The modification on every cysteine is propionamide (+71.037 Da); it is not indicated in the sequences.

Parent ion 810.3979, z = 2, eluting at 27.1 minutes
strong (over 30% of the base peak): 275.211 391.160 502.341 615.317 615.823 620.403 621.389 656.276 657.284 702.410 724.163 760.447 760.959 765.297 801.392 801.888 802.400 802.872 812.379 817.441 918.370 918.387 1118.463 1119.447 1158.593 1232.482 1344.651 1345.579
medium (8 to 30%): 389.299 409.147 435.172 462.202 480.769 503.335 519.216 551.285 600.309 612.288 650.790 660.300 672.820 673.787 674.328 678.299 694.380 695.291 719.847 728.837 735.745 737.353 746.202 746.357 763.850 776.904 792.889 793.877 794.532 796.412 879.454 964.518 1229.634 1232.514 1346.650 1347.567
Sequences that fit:
  FQDAGHFDAENIKK (prob. 99%)
Modifications: none | Molecular formula: C72H106N20O23 | Mass error: +4.5 ppm | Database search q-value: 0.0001 | Organism: Homo sapiens | Neutral mass: 1618.781 Da | Stretches of unproven order: F1-Q2, A9-E10
Peak assignments:
* 275.211 = y2
* 502.341 = y4
* 702.410 = y6
* 817.441 = y7
* 964.518 = y8
* 551.285 = y9++
* 1158.593 = y10
* 1229.634 = y11
* 615.317 = y11++
* 1344.651 = y12
* 672.820 = y12++
* 391.160 = b3
* 462.202 = b4
* 519.216 = b5
* 656.276 = b6
* 918.370 = b8
* 1118.463 = b10
* 1232.482 = b11
* 1345.579 = b12
* 737.353 = b13++
* 728.837 = b13-NH3++
* 801.392 = prec-H2O++
* 801.888 = prec-NH3++
* 615.823 = y11++ 13C

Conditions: The biological source of the sample is Homo sapiens. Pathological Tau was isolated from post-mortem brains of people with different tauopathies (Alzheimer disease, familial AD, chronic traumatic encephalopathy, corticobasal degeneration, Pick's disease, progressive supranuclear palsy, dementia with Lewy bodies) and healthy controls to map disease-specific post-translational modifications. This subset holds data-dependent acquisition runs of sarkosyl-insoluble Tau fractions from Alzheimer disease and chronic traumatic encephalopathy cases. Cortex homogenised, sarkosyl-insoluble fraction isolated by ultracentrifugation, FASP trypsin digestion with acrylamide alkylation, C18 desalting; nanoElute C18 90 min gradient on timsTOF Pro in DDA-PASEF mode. Enzyme used for proteolysis: trypsin. Run on timsTOF Pro.